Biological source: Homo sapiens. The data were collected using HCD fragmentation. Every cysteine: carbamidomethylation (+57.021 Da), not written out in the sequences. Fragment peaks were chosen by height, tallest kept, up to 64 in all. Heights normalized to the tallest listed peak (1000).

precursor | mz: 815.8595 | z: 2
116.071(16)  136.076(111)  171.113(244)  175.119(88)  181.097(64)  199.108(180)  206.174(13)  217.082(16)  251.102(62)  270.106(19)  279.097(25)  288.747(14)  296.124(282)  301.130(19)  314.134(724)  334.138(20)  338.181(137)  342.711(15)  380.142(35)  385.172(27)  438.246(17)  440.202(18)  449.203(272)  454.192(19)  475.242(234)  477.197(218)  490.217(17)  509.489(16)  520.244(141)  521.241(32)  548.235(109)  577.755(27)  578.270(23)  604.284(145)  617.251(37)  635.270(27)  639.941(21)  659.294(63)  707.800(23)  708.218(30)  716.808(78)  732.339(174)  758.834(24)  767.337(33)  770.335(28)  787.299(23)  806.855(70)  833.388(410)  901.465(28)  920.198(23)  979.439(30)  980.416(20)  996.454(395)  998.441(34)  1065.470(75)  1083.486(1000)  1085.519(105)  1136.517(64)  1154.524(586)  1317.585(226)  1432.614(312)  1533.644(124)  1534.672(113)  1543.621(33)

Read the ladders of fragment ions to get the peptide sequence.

Precursor m/z = 815.8595, charge = 2+, neutral mass = 1629.704 Da.

y series, reading in from the C-terminus, initial value water plus a proton (19.018):
y1 175.119: +156.101 = R
y2 338.181: +163.062 = Y
y3 475.242: +137.061 = H
y4 604.284: +129.042 = E
y5 732.339: +128.055 = Q
y6 833.388: +101.049 = T
y7 996.454: +163.066 = Y
y8 1083.486: +87.032 = S
y9 1154.524: +71.038 = A
y10 1317.585: +163.061 = Y
y11 1432.614: +115.029 = D
y12 1533.644: +101.030 = T
Intact peptide (MH+) less the final y ion: 97.07 = P

The b series goes from the N-terminus, and its starting value is a proton (1.007):
b2 199.108: +198.101 = a gap consistent with P + T
b3 314.134: +115.026 = D
b4 477.197: +163.063 = Y
b5 548.235: +71.038 = A
b6 635.270: +87.035 = S

The peptide matched here is PTDYASYTQEHYR; its mass is calculated as 1629.706 Da.

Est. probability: 0.99
What each peak is: 136.076 (immonium Y), 171.113 (a2), 175.119 (y1), 181.097 (b2-H2O), 199.108 (b2), 217.082 (internal TD), 251.102 (internal SY), 279.097 (internal DY), 296.124 (b3-H2O), 301.130 (internal HY), 314.134 (b3), 338.181 (y2), 380.142 (internal TDY), 449.203 (a4), 475.242 (y3), 477.197 (b4), 490.217 (y7-NH3²⁺), 548.235 (b5), 604.284 (y4), 617.251 (b6-H2O), 635.270 (b6), 659.294 (y10²⁺), 707.800 (y11-H2O²⁺), 716.808 (y11²⁺), 732.339 (y5), 767.337 (y12²⁺), 806.855 (parent-H2O²⁺), 833.388 (y6), 996.454 (y7), 1065.470 (y8-H2O), 1083.486 (y8), 1136.517 (y9-H2O), 1154.524 (y9), 1317.585 (y10), 1432.614 (y11), 1533.644 (y12)